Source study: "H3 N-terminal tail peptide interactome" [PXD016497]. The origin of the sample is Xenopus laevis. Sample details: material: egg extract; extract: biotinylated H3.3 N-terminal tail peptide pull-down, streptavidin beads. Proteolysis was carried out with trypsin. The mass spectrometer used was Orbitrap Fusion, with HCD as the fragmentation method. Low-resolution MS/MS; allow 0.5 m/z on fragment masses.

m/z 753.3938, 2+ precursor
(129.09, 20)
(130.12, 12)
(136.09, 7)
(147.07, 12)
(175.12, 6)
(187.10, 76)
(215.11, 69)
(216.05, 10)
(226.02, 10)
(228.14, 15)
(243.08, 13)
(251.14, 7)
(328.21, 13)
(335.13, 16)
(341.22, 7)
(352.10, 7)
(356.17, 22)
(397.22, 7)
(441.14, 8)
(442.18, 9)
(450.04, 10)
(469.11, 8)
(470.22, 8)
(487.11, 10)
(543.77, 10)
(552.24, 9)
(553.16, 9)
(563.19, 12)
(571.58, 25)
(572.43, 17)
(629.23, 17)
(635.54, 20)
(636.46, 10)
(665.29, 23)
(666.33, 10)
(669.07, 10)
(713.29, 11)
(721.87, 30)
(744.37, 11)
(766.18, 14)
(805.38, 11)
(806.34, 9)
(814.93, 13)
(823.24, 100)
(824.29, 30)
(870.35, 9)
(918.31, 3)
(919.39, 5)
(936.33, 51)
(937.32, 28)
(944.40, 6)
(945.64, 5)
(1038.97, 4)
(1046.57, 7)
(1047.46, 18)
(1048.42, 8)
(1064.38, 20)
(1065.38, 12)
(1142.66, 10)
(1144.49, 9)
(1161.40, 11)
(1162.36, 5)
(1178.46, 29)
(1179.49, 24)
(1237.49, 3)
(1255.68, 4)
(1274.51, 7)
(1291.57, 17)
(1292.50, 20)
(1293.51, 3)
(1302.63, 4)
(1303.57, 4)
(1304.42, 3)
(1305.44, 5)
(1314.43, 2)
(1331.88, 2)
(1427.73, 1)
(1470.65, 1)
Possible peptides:
1) TLLNQLGTSQDSTK (almost certain, 99%)
Modifications: none
Formula: C62H108N18O25
Intensity explained: 61%
Bond coverage: 9 of 13
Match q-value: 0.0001
Observed mass: 1504.773 Da
Order not fixed by the main ion series: T1-L2, T8-Q10, S12-T13
Peak identities: 823.24 [y8], 187.10 [a2], 215.11 [b2], 936.33 [y9], 824.29 [y8 13C], 1178.46 [y11], 937.32 [y9 13C], 1179.49 [y11 13C], 665.29 [b6-H2O or y6], 129.09 [y1-H2O], 1064.38 [y10], 1047.46 [y10-NH3], 1291.57 [y12], 335.13 [y3], 766.18 [y7], 328.21 [b3], 147.07 [y1], 1065.38 [y10 13C], 744.37 [parent-H2O²⁺], 1161.40 [y11-NH3], 805.38 [y8-H2O], 450.04 [y4], 553.16 [b5-NH3], 552.24 [b5-H2O], 442.18 [b4], 1048.42 [y10-NH3 13C], 469.11 [y9²⁺], 1046.57 [y10-H2O], 1274.51 [y12-NH3], 919.39 [y9-NH3], 1162.36 [y11-NH3 13C], 918.31 [y9-H2O]